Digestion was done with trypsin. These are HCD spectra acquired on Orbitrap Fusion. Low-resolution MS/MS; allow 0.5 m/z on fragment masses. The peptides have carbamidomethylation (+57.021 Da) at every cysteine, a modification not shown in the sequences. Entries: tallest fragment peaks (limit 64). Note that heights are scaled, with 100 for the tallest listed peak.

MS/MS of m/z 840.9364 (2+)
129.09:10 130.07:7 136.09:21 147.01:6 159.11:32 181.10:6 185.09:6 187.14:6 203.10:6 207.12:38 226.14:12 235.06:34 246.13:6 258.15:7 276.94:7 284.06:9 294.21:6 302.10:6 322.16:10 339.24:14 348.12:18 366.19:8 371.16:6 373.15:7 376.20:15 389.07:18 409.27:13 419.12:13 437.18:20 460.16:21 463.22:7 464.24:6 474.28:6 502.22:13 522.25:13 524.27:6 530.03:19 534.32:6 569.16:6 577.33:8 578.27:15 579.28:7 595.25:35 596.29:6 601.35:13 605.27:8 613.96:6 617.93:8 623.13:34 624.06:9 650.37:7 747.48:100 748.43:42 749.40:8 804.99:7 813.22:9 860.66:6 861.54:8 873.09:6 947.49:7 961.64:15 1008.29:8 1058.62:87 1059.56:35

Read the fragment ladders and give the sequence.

With a charge of 2+, the precursor at m/z 840.9364 amounts to 1679.858 Da as a neutral molecule.

y-ion series, C-terminus onward, starting at 19.018 (water plus a proton):
y1 147.01: +127.99 = K/Q
y2 246.13: +99.12 = V
y3 409.27: +163.14 = Y
y4 522.25: +112.98 = L/I
y5 650.37: +128.12 = K/Q
y6 747.48: +97.11 = P
y7 860.66: +113.18 = L/I
y8 961.64: +100.98 = T
y9 1058.62: +96.98 = P
Taking the last y ion from MH+ leaves 622.25 = a gap, not read here

Reading from the N-terminal end, the b series starts at a proton (1.007):
b2 235.06: +234.05 = tentatively A + Y, or F + S, or H + P, or M(+15.99) + S, order unknown
b3 322.16: +87.10 = S
b4 437.18: +115.02 = D

Across the two ladders, b 437.18 to the complement of y 1058.62: 186.07 = W

Sequence with mass gaps: <gap 234.05>SDWPTLP(K/Q)LYV(K/Q). I and L are not distinguished.

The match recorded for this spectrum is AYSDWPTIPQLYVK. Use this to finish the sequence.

Gap 234.05 -> AY (234.100)
The whole peptide comes to 1679.856 Da, against 1679.858 measured.

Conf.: 99%
Matched peaks: y1-H2O 129.09; immonium Y 136.09; y1 147.01; immonium W 159.11; a2 207.12; b2 235.06; y2 246.13; a3 294.21; b3 322.16; y3 409.27; b4-H2O 419.12; b4 437.18; y4 522.25; y9^2+ 530.03; a5 595.25; b5-H2O 605.27; b5 or y10^2+ 623.13; y5 650.37; y6 747.48; y6 isotope 748.43; y7 860.66; y8 961.64; y9 1058.62; y9 isotope 1059.56